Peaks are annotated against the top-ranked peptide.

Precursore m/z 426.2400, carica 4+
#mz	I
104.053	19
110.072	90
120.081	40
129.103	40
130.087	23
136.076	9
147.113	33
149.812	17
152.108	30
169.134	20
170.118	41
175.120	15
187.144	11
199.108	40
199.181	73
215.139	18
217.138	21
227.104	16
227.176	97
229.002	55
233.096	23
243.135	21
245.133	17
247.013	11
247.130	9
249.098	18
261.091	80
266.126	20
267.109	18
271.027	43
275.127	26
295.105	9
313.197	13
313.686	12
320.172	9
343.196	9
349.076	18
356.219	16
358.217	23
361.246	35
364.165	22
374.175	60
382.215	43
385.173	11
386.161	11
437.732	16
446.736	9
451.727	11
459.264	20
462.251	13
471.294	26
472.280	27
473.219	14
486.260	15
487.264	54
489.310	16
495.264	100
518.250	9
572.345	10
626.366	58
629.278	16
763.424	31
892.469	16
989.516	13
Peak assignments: 147.113: y_1 | 361.246: y_2 | 489.310: y_3 | 626.366: y_4 | 313.686: y_4++ | 763.424: y_5 | 382.215: y_5++ | 892.469: y_6 | 446.736: y_6++ | 989.516: y_7 | 495.264: y_7++ | 227.176: b_2 | 358.217: b_3 | 487.264: b_4 | 129.103: y_1-H2O | 130.087: y_1-NH3 | 471.294: y_3-H2O | 472.280: y_3-NH3 | 437.732: y_6-H2O++ | 486.260: y_7-H2O++ | 199.181: a_2 | 459.264: a_4 | 199.108: int PE-CO | 215.139: int EI-CO | 217.138: int LM-CO | 227.104: int PE | 233.096: int ME-CO | 243.135: int EI | 245.133: int LM | 247.130: int HH-CO | 249.098: int EH-H2O | 261.091: int ME | 266.126: int HQ | 267.109: int EH | 275.127: int HH | 343.196: int QK(hib) | 356.219: int EII | 364.165: int PEH | 374.175: int LME | 629.278: int PEHHQ | 104.053: imm M | 110.072: imm H
Proposed peptide: LLMEIIPEHHQK(hib)K
Certainty: very likely
Modifications: hydroxyisobutyrylation on K12
Elemental formula: C77H128N20O21S
Calculated mass: 1700.9284 Da
Precursor mass error: +1.5 ppm
Share of listed intensity explained: 76%
Bond coverage: 10 of 12
Order not fixed by the main ion series: none

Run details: Sample organism: Mus musculus. Digestion: trypsin. Recorded with HCD fragmentation (instrument: Q Exactive Plus).